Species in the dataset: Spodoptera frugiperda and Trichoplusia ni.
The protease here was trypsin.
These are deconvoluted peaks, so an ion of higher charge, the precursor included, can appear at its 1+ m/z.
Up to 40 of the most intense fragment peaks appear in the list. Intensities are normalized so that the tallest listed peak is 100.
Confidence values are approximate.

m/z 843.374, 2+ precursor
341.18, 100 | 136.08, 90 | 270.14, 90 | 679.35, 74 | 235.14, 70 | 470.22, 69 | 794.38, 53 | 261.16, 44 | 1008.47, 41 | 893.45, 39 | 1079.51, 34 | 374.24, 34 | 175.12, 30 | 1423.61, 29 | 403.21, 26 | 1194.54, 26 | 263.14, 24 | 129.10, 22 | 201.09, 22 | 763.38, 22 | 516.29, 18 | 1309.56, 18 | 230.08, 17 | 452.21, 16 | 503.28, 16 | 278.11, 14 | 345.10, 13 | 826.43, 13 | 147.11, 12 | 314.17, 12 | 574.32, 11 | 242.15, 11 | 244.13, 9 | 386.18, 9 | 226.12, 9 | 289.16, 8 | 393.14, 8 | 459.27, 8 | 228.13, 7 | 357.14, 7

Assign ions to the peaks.
175.12 y1 +R, 289.16 y2 +N, 403.21 y3 +N, 516.29 y4 +I, 679.35 y5 +Y, 794.38 y6 +D, 893.45 y7 +V, 1008.47 y8 +D, 1079.51 y9 +A, 1194.54 y10 +D, 1309.56 y11 +D, 1423.61 y12 +N, 263.14 b2 +VY, 386.18 y3-NH3, 235.14 a2, 228.13 IN internal, 230.08 ND internal, 278.11 YN internal, 345.10 NDD internal, 393.14 YND internal, 136.08 imm. Y

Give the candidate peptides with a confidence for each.
VYNDDADVDYINNR [99%]

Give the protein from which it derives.
SFRICE_029165 (SFRICE_029165, A0A2H1W1C6, Spodoptera frugiperda), residues 193 to 206; it is shared, with other genes numbering 1.

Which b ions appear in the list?
b2.

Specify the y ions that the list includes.
y1, y2, y3, y4, y5, y6, y7, y8, y9, y10, y11 and y12.

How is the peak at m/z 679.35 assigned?
For m/z 679.35, the assignment is y5: the last 5 residues (YINNR), charge 1+.